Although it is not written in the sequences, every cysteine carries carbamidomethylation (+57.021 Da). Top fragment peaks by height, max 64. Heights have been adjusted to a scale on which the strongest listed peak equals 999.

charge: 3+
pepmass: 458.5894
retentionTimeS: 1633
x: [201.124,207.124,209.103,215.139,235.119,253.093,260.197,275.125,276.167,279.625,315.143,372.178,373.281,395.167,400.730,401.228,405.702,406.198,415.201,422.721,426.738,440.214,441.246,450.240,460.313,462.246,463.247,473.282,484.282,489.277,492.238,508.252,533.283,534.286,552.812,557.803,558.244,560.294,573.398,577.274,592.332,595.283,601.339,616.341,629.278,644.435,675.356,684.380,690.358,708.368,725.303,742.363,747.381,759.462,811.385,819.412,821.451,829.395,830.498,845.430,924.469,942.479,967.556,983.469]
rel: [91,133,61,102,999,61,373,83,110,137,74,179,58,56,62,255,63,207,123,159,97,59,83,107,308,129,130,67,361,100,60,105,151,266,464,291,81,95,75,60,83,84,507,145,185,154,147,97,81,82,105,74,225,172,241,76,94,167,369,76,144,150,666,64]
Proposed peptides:
* TAPHHADAISIIK - 0.99
Mods: none; Chemical formula: C61H100N18O18; Theoretical neutral mass: 1372.7463 Da; Share of listed intensity explained: 42%; Cleavages seen: 10 of 12; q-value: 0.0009; Species: Chaetomium thermophilum; Precursor neutral mass: 1372.746 Da
Fragment matches: 260.197 -> y2; 373.281 -> y3; 460.313 -> y4; 573.398 -> y5; 644.435 -> y6; 759.462 -> y7; 830.498 -> y8; 967.556 -> y9; 484.282 -> y9 2+; 552.812 -> y10 2+; 601.339 -> y11 2+; 401.228 -> y11 3+; 592.332 -> y11-H2O 2+; 983.469 -> b10-H2O; 492.238 -> b10-H2O 2+; 372.178 -> int. PHH; 395.167 -> int. HADA; 558.244 -> int. PHHAD; 629.278 -> int. PHHADA

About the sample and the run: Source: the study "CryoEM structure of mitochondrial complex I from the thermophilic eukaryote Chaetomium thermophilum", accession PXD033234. The sample was obtained from Thermochaetoides thermophila. Sample conditions: material: purified mitochondrial complex I. Peptides were produced with trypsin as the protease. Data were collected with HCD fragmentation on Orbitrap Fusion Lumos.